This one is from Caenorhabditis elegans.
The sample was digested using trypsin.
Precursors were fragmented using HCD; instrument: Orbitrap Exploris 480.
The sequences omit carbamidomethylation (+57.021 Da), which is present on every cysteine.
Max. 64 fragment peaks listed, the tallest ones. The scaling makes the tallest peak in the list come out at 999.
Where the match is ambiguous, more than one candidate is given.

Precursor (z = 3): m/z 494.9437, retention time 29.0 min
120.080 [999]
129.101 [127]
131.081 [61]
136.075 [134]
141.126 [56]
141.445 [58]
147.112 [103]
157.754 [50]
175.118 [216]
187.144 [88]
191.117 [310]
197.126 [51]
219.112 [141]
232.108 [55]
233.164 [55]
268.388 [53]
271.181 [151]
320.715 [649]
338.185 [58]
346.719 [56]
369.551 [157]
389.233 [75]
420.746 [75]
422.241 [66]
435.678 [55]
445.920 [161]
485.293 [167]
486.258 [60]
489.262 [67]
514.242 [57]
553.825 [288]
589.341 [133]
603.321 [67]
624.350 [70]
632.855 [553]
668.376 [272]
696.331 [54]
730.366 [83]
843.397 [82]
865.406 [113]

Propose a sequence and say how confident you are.
FASAHLTDVPLRR (99%)

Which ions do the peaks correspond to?
m/z 120.08: Imm-F
m/z 320.72: y5²⁺
m/z 632.86: y11²⁺
m/z 191.12: a2
m/z 553.83: y9²⁺
m/z 668.38: y12²⁺
m/z 175.12: y1
m/z 485.29: y8²⁺
m/z 445.92: y12³⁺
m/z 271.18: y4²⁺
m/z 219.11: b2
m/z 589.34: y10²⁺
m/z 843.40: b8
m/z 624.35: y11-NH3²⁺
m/z 489.26: precursor-NH3³⁺
m/z 422.24: y11³⁺
m/z 514.24: b5
m/z 197.13: internal VP